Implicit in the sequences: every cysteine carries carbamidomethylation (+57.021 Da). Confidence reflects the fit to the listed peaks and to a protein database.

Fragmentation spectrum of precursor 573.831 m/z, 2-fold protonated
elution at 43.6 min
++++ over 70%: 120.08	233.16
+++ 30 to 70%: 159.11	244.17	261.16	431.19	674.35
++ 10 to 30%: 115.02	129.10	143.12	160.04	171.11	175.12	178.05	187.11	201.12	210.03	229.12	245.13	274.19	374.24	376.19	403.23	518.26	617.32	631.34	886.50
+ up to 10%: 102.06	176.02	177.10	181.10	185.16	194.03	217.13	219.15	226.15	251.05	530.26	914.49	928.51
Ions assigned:
120.08,imm(F)
129.10,y1-H2O+
217.13,internal PF-CO
226.15,y2-H2O+
233.16,a2+
244.17,y2+
245.13,internal PF
261.16,b2+
374.24,b3+
431.19,internal PFAD
674.35,y6+
886.50,y8+
Candidates: {"FILVPFADPK": "good, 90%"}
Calculated mass: 1145.6485 Da | Explained intensity: 55% | Backbone bonds with an ion: 4 of 9 | Residues the ladder does not order: F1-I2, P5-D8, P9-K10

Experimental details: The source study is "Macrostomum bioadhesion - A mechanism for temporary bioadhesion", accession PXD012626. Sample organism: Macrostomum lignano. The sample: strain: DV1; material: adhesive footprints. The digesting enzyme was trypsin. Run on Q Exactive, fragmented with HCD.